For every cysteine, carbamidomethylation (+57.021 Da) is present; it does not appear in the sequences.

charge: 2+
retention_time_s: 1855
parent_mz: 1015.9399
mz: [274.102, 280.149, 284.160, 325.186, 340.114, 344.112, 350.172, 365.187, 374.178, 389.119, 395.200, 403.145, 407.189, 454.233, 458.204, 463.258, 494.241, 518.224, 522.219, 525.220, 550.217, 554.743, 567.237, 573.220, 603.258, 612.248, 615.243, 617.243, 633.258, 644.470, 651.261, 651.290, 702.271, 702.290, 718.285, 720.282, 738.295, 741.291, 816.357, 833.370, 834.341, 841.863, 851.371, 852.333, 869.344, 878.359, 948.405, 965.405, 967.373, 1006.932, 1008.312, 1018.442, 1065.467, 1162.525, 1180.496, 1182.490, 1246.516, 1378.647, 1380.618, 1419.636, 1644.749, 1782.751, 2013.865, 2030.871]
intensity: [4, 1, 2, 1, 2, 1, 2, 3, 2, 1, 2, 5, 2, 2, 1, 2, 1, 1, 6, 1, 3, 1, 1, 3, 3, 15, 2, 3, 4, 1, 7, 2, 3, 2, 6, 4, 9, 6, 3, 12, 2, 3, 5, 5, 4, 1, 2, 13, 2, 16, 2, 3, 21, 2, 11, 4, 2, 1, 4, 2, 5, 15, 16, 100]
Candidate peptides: {"TFTGDESIDPVQESCSMK": "confident"}
Modified residues: only the fixed ones; Chemical formula: C83H131N21O34S2; Theoretical neutral mass: 2029.8609 Da; Explained intensity: 75%; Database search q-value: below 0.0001; Protein's organism: Brucella abortus; Neutral mass: 2029.865 Da; Stretches of unproven order: P10-V11, S16-K18
Marked peaks:
- internal-TGD, 274.102
- internal-PVQ, 325.186
- b3, 350.172
- y3, 365.187
- internal-TGDE, 403.145
- b4, 407.189
- b5, 522.219
- y4, 525.220
- y5, 612.248
- b6-18, 633.258
- b6, 651.261
- b7-18, 720.282
- b7, 738.295
- y6, 741.291
- b8-18, 833.370
- b8, 851.371
- y7-17, 852.333
- y7, 869.344
- b9-18, 948.405
- y17^2, 965.405
- parent-18^2, 1006.932
- y9, 1065.467
- b11, 1162.525
- y10, 1180.496
- y12, 1380.618
- b13, 1419.636
- y16, 1782.751
- parent, 2030.871

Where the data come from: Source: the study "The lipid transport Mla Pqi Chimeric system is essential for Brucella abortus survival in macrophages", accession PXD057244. This sample is of Brucella abortus origin. Conditions of this sample: material: cell lysate; extract: Strep-tag affinity pull-down of MpcA (MagStrep XT beads). The sample was digested using trypsin. Data were collected on timsTOF Pro.